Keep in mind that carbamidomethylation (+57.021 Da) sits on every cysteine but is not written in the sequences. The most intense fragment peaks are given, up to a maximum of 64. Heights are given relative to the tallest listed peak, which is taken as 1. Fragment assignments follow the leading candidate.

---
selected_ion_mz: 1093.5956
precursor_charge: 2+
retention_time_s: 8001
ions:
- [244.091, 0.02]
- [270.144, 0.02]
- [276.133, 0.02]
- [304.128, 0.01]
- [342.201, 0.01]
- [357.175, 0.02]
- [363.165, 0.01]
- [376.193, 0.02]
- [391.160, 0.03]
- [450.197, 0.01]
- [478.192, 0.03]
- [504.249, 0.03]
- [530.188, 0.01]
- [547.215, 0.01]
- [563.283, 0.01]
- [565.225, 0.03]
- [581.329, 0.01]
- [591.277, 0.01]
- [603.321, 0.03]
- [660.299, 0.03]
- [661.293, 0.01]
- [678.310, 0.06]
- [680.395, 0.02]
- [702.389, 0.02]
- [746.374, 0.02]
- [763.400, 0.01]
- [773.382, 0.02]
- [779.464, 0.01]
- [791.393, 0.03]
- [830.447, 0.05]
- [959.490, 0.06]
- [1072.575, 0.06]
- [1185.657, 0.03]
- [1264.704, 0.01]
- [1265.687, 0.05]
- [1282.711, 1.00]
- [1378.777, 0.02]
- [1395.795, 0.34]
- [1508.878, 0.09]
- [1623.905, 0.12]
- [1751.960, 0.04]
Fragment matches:
ion	m/z
y3	376.193
y4	504.249
y5	603.321
y6	702.389
y7	830.447
y8	959.490
y9	1072.575
y10	1185.657
y11	1282.711
y12	1395.795
y13	1508.878
y14	1623.905
y15	1751.960
b5	563.283
b6	678.310
b7	791.393
y11-H2O	1264.704
y11-NH3	1265.687
y12-NH3	1378.777
b3-H2O	270.144
b6-H2O	660.299
b7-H2O	773.382
a7	763.400
internal QD	244.091
internal FQ	276.133
internal DIL	342.201
internal QDI	357.175
internal SFQ	363.165
internal FQD	391.160
internal SSFQ	450.197
internal SFQD	478.192
internal PLLEQ	581.329
internal PLLEQV	680.395
Assignment: ISSFQDILPLLEQVVQSNR (99%)
Elemental formula: C97H160N26O31
Calculated mass: 2185.1743 Da
Precursor error: +1.1 ppm
Explained intensity: 95%
Backbone bonds with an ion: 13 of 18
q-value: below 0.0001
Residues the ladder does not order: I1-F4, S17-R19

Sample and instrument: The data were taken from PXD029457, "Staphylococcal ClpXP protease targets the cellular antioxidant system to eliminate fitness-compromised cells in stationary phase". Source organism: Staphylococcus aureus. Proteolysis: trypsin. Instrument of acquisition: Orbitrap Fusion Lumos.